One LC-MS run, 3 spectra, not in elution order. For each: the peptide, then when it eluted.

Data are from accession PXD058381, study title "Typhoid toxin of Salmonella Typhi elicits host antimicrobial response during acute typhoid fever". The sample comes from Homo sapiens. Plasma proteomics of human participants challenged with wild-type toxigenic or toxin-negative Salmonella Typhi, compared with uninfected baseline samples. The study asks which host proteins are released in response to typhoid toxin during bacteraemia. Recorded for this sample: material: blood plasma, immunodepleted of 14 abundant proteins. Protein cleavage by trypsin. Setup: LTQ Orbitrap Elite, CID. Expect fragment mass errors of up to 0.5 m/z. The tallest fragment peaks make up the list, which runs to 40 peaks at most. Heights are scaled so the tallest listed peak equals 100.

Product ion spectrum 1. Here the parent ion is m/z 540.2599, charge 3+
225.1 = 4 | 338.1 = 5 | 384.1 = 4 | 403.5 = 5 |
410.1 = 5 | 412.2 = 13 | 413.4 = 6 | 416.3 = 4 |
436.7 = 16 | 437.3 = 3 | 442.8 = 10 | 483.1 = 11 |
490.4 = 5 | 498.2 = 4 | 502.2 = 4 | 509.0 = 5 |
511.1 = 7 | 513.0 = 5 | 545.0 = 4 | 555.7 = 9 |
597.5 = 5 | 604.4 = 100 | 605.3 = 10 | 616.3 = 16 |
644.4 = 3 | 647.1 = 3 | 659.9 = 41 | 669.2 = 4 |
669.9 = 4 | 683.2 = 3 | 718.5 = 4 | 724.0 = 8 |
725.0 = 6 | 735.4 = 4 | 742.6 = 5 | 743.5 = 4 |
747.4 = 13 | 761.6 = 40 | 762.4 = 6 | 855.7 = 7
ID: PGQEPPEHMAELQR [99%]
Matched peaks:
m/z 412.2: b4
m/z 416.3: y3
m/z 436.7: b8^2
m/z 442.8: y7^2
m/z 483.1: y12-18^3
m/z 555.7: y9^2
m/z 604.4: y10^2
m/z 616.3: y5
m/z 659.9: y11-18^2
m/z 724.0: y12-18^2
m/z 735.4: b7
m/z 747.4: y6
m/z 761.6: y13^2
Retention time: 27.5 min

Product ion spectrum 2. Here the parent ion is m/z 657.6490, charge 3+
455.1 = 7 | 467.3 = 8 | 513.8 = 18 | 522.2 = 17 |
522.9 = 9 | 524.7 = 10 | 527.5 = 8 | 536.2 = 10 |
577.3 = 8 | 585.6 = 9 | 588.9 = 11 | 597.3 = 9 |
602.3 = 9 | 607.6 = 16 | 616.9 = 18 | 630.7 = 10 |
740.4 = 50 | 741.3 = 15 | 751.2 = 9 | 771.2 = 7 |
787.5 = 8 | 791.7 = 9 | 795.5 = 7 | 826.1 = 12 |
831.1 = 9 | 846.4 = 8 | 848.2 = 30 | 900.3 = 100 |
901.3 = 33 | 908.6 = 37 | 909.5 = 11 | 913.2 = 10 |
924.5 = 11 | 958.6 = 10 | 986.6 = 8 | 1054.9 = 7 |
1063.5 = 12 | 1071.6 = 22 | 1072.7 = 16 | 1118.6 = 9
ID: YLIHGPNLYC[Carbamidomethyl]YSDVEK [99%]
Matched peaks:
m/z 455.1: b8^2
m/z 536.2: b9^2
m/z 577.3: y5
m/z 588.9: y9^2
m/z 740.4: y6
m/z 791.7: y13^2
m/z 795.5: b7
m/z 848.2: y14^2
m/z 900.3: y7
m/z 901.3: y7 iso1
m/z 908.6: b8
m/z 909.5: b8 iso1
m/z 913.2: b15^2
m/z 1063.5: y8
m/z 1071.6: b9
m/z 1072.7: b9 iso1
Retention time: 60.0 min

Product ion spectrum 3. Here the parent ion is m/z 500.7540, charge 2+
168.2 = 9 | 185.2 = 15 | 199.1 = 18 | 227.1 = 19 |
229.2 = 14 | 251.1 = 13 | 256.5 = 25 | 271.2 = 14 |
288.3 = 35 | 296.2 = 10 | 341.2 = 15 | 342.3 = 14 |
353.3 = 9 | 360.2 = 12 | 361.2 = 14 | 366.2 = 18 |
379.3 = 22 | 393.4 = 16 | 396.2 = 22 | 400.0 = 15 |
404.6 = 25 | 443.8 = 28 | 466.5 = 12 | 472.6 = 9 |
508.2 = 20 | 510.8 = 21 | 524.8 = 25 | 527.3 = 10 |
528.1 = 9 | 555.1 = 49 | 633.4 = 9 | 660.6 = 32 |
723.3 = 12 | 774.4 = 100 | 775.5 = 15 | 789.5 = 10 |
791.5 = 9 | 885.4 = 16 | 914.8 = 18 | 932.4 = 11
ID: PENWLWR [95%]
Matched peaks:
m/z 199.1: a2
m/z 227.1: b2
m/z 341.2: b3
m/z 361.2: y2
m/z 527.3: b4
m/z 660.6: y4
m/z 774.4: y5
m/z 775.5: y5 iso1
m/z 885.4: y6-18
Retention time: 107.8 min